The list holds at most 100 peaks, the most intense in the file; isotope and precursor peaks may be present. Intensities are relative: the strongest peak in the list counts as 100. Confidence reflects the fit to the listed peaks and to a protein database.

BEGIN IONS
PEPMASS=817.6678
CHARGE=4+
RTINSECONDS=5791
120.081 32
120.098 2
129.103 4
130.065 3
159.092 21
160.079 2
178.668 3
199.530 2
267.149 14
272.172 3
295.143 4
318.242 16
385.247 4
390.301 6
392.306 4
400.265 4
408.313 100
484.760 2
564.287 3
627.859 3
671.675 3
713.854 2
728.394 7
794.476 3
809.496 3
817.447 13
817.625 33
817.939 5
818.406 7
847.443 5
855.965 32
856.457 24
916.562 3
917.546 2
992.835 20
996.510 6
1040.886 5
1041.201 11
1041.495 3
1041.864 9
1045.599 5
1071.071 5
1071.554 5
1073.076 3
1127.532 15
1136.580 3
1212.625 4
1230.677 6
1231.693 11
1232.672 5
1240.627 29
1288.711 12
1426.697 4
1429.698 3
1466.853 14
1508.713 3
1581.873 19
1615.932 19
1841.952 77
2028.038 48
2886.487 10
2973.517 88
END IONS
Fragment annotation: 272.172 = y2+ +PR, 400.265 = y3+ +K, 728.394 = y6+ +AQE, 627.859 = y10++, 1466.853 = y12+ +VI, 1581.873 = y13+ +D, 855.965 = y14++ +E, 1841.952 = y15+ +M, 2028.038 = y16+ +W, 1071.071 = y17++ +L, 1136.580 = y18++ +M, 2886.487 = y23+, 2973.517 = y24+ +S, 1040.886 = y25+++ +F, 295.143 = b2+ +FF, 996.510 = b8+, 1127.532 = b9+ +M, 1240.627 = b10+ +L, 1426.697 = b11+ +W, 713.854 = b11++, 847.443 = y14-NH3++, 267.149 = a2+, 1212.625 = a10+, 120.081 = Imm-F, 159.092 = Imm-W
First choice: FFSMVRDLMLWMEDVIRQIEAQEKPR
How sure: 99%
Mods: none; Chemical formula: C146H231N39O40S3; Monoisotopic mass: 3266.6403 Da; Share of listed intensity explained: 56%; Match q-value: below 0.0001; Species: Homo sapiens; Measured neutral mass: 3266.642 Da

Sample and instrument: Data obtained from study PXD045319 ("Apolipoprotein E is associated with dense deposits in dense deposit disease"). The material is from Homo sapiens. Sample conditions: material: laser-microdissected glomeruli (FFPE kidney biopsy). Digestion: trypsin.